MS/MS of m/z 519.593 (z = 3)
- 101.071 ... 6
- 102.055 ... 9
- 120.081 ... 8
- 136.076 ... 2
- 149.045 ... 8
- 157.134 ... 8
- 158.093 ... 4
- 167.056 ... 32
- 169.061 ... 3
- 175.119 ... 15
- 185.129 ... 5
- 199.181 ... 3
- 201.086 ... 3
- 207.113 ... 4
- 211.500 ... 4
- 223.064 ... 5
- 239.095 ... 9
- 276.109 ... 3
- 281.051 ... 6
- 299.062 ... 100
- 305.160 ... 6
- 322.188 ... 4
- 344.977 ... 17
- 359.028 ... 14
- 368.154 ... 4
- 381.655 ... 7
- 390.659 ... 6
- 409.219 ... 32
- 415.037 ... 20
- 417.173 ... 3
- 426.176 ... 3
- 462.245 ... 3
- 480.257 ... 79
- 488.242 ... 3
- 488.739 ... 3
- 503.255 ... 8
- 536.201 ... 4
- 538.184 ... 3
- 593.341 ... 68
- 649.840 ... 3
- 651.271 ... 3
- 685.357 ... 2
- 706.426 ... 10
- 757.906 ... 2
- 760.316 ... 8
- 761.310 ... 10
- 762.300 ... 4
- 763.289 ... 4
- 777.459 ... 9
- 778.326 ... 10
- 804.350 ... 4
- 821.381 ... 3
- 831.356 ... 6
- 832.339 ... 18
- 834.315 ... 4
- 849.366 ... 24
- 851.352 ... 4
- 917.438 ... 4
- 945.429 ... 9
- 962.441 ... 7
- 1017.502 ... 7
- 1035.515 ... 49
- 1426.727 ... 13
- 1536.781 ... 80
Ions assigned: 175.119 (y(1)) | 322.188 (y(2)) | 409.219 (y(3)) | 480.257 (y(4)) | 593.341 (y(5)) | 706.426 (y(6)) | 777.459 (y(7)) | 538.184 (b(5)) | 651.271 (b(6)) | 851.352 (b(8)) | 305.160 (y(2)-17) | 462.245 (y(4)-18) | 169.061 (b(2)-17) | 762.300 (b(7)-18) | 763.289 (b(7)-17) | 834.315 (b(8)-17) | 101.071 (a(1)) | 158.093 (a(2)) | 102.055 (immonium E) | 120.081 (immonium F)
Match: QGAEQIEAILASFR with an aluminium ion in place of three protons (+23.958 Da); the site is not settled
Confidence in the match: probable
Organism: Bacillus subtilis

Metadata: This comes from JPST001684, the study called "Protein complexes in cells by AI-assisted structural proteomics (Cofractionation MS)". Source species: Bacillus subtilis subsp. subtilis str. 168. Conditions of this sample: strain: 168. Cleaved with trypsin. Acquisition instrument: Q Exactive.